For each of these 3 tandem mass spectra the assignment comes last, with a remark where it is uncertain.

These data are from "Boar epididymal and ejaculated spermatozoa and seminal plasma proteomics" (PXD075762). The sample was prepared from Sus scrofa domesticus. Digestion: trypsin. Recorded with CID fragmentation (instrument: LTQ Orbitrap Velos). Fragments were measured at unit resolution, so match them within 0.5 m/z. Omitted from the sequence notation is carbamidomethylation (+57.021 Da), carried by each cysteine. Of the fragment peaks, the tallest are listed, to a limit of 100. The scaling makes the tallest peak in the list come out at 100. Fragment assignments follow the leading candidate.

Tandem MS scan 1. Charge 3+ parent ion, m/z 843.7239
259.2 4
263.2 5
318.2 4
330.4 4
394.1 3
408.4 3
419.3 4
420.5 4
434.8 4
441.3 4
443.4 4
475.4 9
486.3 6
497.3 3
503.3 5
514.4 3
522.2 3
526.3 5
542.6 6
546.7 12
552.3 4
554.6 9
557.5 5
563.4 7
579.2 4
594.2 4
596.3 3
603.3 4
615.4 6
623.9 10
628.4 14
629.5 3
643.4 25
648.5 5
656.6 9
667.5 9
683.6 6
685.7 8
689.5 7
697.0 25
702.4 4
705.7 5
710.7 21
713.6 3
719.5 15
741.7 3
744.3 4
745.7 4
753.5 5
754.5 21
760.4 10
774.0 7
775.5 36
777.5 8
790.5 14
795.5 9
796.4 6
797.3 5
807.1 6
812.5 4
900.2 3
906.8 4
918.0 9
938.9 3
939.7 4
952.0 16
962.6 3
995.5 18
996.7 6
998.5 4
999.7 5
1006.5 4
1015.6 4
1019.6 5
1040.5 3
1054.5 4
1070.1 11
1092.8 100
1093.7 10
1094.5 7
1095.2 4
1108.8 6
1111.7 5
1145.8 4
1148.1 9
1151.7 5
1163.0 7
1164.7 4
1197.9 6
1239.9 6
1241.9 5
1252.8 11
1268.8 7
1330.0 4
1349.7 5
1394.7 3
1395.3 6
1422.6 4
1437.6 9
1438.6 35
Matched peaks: [(263.2, "b2"), (628.4, "y5"), (629.5, "y5 M+1"), (667.5, "b5"), (719.5, "b11²⁺"), (775.5, "y6"), (795.5, "b6"), (962.6, "b8-H2O"), (995.5, "y8"), (996.7, "y8 M+1"), (1070.1, "y17²⁺"), (1092.8, "y9"), (1093.7, "y9 M+1"), (1437.6, "b11")]
Peptide call: M(ox)DQLYQGKM(ox)YFPGYFPNELR
Chance of being right: 0.99
PTMs: oxidation on M1 and oxidation on M9; Chemical formula: C116H165N27O33S2; Bonds covered: 8 of 19

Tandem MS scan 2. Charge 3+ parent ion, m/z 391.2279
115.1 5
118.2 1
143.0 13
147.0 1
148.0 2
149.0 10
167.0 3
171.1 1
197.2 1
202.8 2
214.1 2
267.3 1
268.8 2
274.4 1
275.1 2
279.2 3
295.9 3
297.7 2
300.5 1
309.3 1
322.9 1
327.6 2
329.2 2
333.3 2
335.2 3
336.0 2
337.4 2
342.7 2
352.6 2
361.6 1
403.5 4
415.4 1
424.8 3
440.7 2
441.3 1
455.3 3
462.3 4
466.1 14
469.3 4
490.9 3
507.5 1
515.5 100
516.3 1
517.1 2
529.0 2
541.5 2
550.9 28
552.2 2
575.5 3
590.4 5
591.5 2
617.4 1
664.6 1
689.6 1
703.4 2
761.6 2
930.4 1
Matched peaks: [(115.1, "a2"), (143.0, "b2"), (202.8, "y3²⁺"), (214.1, "a3"), (295.9, "y5²⁺"), (466.1, "y8²⁺"), (469.3, "b5"), (515.5, "y9²⁺"), (550.9, "y10²⁺"), (590.4, "y5"), (591.5, "y5 M+1"), (703.4, "y6")]
Peptide call: AAVNLLGEEKK
Chance of being right: 0.99
PTMs: none; Chemical formula: C51H90N14O17; Bonds covered: 6 of 10

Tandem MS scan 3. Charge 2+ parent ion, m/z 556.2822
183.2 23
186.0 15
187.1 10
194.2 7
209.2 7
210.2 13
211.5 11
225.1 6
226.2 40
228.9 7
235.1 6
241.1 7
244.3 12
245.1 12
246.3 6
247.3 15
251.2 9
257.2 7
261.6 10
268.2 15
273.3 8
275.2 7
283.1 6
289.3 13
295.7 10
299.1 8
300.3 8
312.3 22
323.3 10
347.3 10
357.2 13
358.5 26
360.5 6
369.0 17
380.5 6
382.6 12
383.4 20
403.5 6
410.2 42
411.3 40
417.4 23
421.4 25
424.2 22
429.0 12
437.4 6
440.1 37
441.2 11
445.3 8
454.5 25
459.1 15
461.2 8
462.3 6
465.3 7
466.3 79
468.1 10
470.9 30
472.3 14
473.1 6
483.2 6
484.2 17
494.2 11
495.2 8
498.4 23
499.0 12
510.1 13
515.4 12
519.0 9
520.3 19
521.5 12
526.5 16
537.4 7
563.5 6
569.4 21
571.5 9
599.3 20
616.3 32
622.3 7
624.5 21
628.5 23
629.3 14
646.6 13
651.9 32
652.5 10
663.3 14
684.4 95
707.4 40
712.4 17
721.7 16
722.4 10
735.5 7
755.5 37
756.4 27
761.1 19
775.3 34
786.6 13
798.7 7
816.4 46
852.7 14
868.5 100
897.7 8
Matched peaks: [(226.2, "b2-H2O"), (244.3, "b2"), (357.2, "b3"), (410.2, "b4-H2O"), (466.3, "y3"), (537.4, "y4"), (646.6, "b6"), (684.4, "y5"), (755.5, "y6"), (868.5, "y7")]
Peptide call: QDIAFAYQR
Chance of being right: 0.60